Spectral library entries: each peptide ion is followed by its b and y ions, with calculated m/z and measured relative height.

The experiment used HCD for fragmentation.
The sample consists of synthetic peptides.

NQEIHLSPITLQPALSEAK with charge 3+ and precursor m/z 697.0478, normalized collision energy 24
147.113   43 "y1"
218.150   24 "y2"
358.203   246 "y7++"
411.709   25 "b7++"
422.232   23 "y8++"
434.225   40 "y4"
460.235   75 "b8++"
516.777   70 "b9++"
567.301   234 "b10++"
618.346   22 "y6"
623.843   69 "b11++"
634.366   33 "y12++"
687.872   90 "b12++"
715.398   999 "y7"
735.378   49 "b6"
822.410   177 "b7"
843.457   166 "y8"
956.541   65 "y9"
1032.547   145 "b9"
1057.589   106 "y10"
1133.595   136 "b10"
1246.679   73 "b11"
1374.738   64 "b12"

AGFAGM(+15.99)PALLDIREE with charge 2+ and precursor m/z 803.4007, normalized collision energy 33
129.066   11 "b2"
148.060   6 "y1"
276.134   334 "b3"
277.103   10 "y2"
347.171   38 "b4"
404.193   76 "b5"
433.204   102 "y3"
528.290   105 "y9++"
546.288   656 "y4"
551.228   89 "b6"
601.808   21 "y10++"
648.281   5 "b7"
661.315   142 "y5"
719.318   14 "b8"
739.371   3 "y13++"
774.399   128 "y6"
832.402   11 "b9"
887.483   104 "y7"
945.486   2 "b10"
958.520   61 "y8"
1055.573   999 "y9"
1060.513   4 "b11"
1202.609   26 "y10"
1259.630   86 "y11"
1330.667   23 "y12"

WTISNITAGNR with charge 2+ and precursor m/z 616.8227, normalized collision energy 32
175.119   78 "y1"
288.134   347 "b2"
289.162   10 "y2"
346.183   139 "y3"
401.218   14 "b3"
417.220   233 "y4"
473.259   6 "y9++"
488.250   19 "b4"
518.268   817 "y5"
602.293   16 "b5"
631.352   265 "y6"
715.377   16 "b6"
745.395   320 "y7"
832.427   999 "y8"
945.511   769 "y9"
1046.559   325 "y10"
1058.526   7 "b10"

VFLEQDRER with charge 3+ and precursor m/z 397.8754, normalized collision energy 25
175.119   18 "y1"
230.635   22 "y3++"
247.144   59 "b2"
304.162   3 "y2"
352.178   36 "y5++"
360.228   1 "b3"
416.699   101 "y6++"
460.263   20 "y3"
473.241   999 "y7++"
546.775   791 "y8++"
575.290   2 "y4"
832.391   1 "y6"

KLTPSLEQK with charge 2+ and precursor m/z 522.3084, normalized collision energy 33
147.113   130 "y1"
242.186   210 "b2"
259.153   16 "y4++"
275.171   166 "y2"
343.234   166 "b3"
351.195   71 "y6++"
401.719   40 "y7++"
404.214   92 "y3"
449.256   19 "b8++"
517.298   83 "y4"
527.319   24 "b5"
604.330   116 "y5"
640.403   56 "b6"
701.383   999 "y6"
769.445   115 "b7"
802.430   831 "y7"
897.504   96 "b8"
915.515   346 "y8"

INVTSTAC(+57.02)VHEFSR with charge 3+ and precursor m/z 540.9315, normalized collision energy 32
175.119   349 "y1"
228.134   999 "b2"
262.151   80 "y2"
327.203   112 "b3"
409.219   238 "y3"
467.714   134 "y7++"
503.232   331 "y8++"
538.262   271 "y4"
553.756   341 "y9++"
597.272   877 "y10++"
647.796   821 "y11++"
675.321   770 "y5"
697.330   399 "y12++"
754.352   89 "y13++"
774.389   382 "y6"
934.420   543 "y7"
1005.457   368 "y8"
1106.505   251 "y9"
1193.537   228 "y10"
1294.584   223 "y11"

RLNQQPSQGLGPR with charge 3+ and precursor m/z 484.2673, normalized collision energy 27
175.119   30 "y1"
221.642   17 "y4++"
256.651   343 "b4++"
270.192   177 "b2"
272.172   39 "y2"
314.182   19 "y6++"
320.680   164 "b5++"
329.193   277 "y3"
369.206   22 "b6++"
384.235   246 "b3"
406.225   398 "y8++"
412.722   47 "b7++"
442.277   122 "y4"
476.752   17 "b8++"
499.299   754 "y5"
505.262   56 "b9++"
512.294   472 "b4"
561.804   5 "b10++"
627.357   488 "y6"
640.353   879 "b5"
714.389   251 "y7"
811.442   999 "y8"
824.437   67 "b7"
939.501   13 "y9"
952.496   8 "b8"
1009.517   33 "b9"

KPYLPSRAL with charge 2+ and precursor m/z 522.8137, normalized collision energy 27
132.102   16 "y1"
203.139   13 "y2"
226.155   220 "b2"
389.218   63 "b3"
421.748   34 "b7++"
457.266   23 "b8++"
458.766   670 "y8++"
502.302   217 "b4"
543.325   751 "y5"
656.409   305 "y6"
819.472   538 "y7"
916.525   999 "y8"

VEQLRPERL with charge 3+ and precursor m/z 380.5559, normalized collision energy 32
132.102   31 "y1"
229.118   55 "b2"
257.653   26 "y4++"
288.203   66 "y2"
335.703   127 "y5++"
392.245   94 "y6++"
417.246   17 "y3"
456.275   463 "y7++"
514.298   341 "y4"
520.796   999 "y8++"
670.399   9 "y5"

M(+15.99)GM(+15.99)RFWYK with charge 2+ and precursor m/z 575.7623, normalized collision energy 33
147.113   999 "y1"
205.064   51 "b2"
310.176   709 "y2"
328.138   26 "b5++"
421.178   133 "b6++"
496.255   103 "y3"
502.245   69 "y7++"
508.201   47 "b4"
643.324   38 "y4"
655.269   191 "b5"
799.425   48 "y5"
841.348   420 "b6"
946.460   19 "y6"
1003.482   34 "y7"
1004.412   196 "b7"

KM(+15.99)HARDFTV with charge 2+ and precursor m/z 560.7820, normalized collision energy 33
110.071   51 "immonium H"
118.086   71 "y1"
219.134   92 "y2"
276.138   139 "b2"
378.185   53 "b6++"
423.217   273 "y7++"
451.719   101 "b7++"
496.735   58 "y8++"
502.243   90 "b8++"
637.330   92 "y5"
708.367   311 "y6"
845.426   999 "y7"
902.430   81 "b7"
992.462   203 "y8"

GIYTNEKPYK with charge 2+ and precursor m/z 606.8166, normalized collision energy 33
147.113   376 "y1"
171.113   319 "b2"
310.176   153 "y2"
334.176   181 "b3"
389.708   67 "y6++"
407.229   807 "y3"
435.224   66 "b4"
440.232   264 "y7++"
521.764   872 "y8++"
535.324   296 "y4"
578.306   40 "y9++"
664.366   184 "y5"
778.409   592 "y6"
879.457   999 "y7"
1042.520   713 "y8"
1066.520   78 "b9"

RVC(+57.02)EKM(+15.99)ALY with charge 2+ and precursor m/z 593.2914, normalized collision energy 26
182.081   30 "y1"
256.177   31 "b2"
295.165   68 "y2"
337.176   3 "b5++"
366.202   16 "y3"
410.694   26 "b6++"
416.207   51 "b3"
446.212   282 "b7++"
502.754   999 "b8++"
513.238   18 "y4"
545.250   137 "b4"
641.333   15 "y5"
673.345   149 "b5"
820.380   57 "b6"
891.418   48 "b7"
930.406   4 "y7"
1004.502   9 "b8"